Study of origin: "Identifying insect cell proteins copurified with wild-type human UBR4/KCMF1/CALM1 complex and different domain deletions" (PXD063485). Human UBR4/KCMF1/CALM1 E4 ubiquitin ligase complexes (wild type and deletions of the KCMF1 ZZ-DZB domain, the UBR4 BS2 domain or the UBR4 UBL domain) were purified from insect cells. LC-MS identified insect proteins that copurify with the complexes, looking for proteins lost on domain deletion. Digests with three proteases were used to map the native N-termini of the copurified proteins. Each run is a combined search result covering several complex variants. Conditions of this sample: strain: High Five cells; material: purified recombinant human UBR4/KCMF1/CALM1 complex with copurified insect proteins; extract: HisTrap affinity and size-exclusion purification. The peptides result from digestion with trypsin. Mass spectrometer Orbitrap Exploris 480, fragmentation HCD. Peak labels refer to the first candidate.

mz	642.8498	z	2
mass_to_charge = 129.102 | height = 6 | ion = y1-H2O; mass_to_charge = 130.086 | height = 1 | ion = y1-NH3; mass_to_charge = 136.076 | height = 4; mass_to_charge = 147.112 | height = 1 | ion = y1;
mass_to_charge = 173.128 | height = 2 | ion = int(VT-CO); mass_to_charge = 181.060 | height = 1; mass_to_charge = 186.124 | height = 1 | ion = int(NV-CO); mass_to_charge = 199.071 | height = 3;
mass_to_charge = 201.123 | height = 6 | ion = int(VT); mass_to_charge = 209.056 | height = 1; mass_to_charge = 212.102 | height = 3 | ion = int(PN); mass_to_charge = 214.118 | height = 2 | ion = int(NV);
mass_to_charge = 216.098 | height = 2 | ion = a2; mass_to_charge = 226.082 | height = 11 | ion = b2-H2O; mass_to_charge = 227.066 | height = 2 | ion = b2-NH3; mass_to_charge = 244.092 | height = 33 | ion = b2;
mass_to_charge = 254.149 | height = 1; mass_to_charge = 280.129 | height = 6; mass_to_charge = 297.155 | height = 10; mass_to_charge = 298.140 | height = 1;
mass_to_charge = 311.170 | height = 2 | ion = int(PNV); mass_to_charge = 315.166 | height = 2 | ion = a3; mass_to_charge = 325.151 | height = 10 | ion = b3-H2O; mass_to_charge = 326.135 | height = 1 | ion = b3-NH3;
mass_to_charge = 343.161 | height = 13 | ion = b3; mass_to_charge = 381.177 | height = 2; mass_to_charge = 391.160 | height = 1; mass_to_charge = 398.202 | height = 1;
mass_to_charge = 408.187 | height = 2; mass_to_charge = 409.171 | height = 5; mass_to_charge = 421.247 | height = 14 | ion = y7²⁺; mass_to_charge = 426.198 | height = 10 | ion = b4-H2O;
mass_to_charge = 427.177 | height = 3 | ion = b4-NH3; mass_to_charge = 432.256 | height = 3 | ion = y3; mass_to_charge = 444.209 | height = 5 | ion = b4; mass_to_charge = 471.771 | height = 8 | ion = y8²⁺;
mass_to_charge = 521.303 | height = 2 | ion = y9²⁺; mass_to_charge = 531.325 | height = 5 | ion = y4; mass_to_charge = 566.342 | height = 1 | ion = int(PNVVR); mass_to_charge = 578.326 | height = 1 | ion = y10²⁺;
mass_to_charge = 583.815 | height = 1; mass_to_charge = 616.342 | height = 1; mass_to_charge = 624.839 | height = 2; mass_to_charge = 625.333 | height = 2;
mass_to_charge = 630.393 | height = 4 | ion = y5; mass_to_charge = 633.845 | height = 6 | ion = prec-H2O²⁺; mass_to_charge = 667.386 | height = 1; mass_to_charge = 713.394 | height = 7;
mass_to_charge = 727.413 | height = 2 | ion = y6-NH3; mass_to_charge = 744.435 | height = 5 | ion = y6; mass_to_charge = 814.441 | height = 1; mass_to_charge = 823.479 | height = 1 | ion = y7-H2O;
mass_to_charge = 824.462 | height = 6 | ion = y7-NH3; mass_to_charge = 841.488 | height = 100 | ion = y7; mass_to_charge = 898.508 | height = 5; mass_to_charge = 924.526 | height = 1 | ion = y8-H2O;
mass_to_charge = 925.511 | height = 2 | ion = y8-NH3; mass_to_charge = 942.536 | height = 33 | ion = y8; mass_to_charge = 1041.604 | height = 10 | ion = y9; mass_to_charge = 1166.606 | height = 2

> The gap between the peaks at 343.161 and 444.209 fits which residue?
Spacing 101.048 -> threonine (T), residue mass 101.048.

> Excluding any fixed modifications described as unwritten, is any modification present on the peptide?
The answer is no.

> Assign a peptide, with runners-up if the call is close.
ENVTPNVVREK (0.99)

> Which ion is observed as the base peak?
m/z 841.488 is y7: the last 7 residues (PNVVREK), charge 1+.

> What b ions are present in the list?
b2, b3 and b4.

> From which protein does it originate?
Kinesin-like protein KIF20B isoform X1 (LOC113499871, A0A7E5W7P1), residues 924 to 934.